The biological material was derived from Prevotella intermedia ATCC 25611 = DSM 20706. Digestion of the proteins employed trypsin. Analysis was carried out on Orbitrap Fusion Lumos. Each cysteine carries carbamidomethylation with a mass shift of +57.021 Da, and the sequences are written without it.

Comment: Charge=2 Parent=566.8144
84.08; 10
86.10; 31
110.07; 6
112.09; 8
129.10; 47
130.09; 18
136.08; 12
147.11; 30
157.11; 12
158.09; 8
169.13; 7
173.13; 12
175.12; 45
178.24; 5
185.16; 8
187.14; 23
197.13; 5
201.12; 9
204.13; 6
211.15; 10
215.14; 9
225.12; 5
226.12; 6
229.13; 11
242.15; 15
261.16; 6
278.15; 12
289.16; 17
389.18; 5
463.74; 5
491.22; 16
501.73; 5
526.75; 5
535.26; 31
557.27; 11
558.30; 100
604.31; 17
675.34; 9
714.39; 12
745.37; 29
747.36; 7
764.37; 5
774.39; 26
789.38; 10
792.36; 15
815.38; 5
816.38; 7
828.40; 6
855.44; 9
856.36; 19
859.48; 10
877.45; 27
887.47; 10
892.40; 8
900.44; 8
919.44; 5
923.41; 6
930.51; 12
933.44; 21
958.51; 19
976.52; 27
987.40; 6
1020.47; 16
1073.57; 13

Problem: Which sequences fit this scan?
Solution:
1. RVYGPSNIAR (confidence 0.99)

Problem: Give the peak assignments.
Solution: 86.10 (imm(L/I)), 112.09 (imm(R-17)), 136.08 (imm(Y)), 157.11 (y1-18), 158.09 (y1-17), 175.12 (y1), 229.13 (y2-17), 278.15 (b5-18^2), 558.30 (prec-17^2), 714.39 (y7), 774.39 (b7), 859.48 (a8), 877.45 (y8), 887.47 (b8), 930.51 (a9), 958.51 (b9), 976.52 (y9)